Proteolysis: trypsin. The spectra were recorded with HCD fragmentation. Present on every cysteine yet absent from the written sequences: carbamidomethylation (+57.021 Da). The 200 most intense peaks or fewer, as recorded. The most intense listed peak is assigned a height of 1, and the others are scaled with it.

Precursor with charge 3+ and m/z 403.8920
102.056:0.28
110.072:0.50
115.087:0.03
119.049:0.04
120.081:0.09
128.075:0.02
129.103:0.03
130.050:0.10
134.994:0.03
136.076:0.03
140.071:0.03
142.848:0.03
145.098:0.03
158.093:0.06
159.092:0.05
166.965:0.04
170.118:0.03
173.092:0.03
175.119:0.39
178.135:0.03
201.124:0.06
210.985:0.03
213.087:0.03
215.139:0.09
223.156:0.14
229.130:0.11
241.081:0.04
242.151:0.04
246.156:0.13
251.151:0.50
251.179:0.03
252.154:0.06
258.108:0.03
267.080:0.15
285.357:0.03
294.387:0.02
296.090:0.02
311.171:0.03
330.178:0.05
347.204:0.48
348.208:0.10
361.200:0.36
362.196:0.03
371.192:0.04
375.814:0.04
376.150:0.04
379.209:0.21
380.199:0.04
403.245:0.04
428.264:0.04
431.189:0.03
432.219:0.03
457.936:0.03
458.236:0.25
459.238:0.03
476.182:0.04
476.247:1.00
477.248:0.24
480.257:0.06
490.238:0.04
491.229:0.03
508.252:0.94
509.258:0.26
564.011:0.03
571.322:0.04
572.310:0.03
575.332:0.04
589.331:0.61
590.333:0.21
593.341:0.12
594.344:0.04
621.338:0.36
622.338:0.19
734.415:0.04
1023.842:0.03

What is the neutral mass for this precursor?
Computed: 1208.654 Da. Method: (m/z − 1.00728) × 3.

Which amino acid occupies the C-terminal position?
The residue is arginine (R).

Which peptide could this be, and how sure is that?
HLQELLETAR
ID confidence: 0.99

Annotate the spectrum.
Imm-E at 102.06 | Imm-H at 110.07 | internal TA-28 at 145.10 | y1-17 at 158.09 | internal TA at 173.09 | y1 at 175.12 | a2 at 223.16 | y2-17 at 229.13 | internal LQ at 242.15 | y2 at 246.16 | b2 at 251.15 | b2 isotope at 252.15 | internal QE at 258.11 | b5^2+ at 311.17 | y3-17 at 330.18 | y3 at 347.20 | y3 isotope at 348.21 | b3-18 at 361.20 | internal LQE at 371.19 | b3 at 379.21 | y4-18 at 458.24 | y4-18 isotope at 459.24 | y4 at 476.25 | y4 isotope at 477.25 | y8^2+ at 480.26 | b4-18 at 490.24 | b4-17 at 491.23 | b4 at 508.25 | b4 isotope at 509.26 | y5-18 at 571.32 | y5-17 at 572.31 | y5 at 589.33 | y5 isotope at 590.33 | a5 at 593.34 | a5 isotope at 594.34 | b5 at 621.34 | b5 isotope at 622.34 | b6 at 734.42

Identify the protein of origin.
Maestro heat-like repeat-containing protein family member 1 (MROH1, Q8NDA8), residues 668 to 677.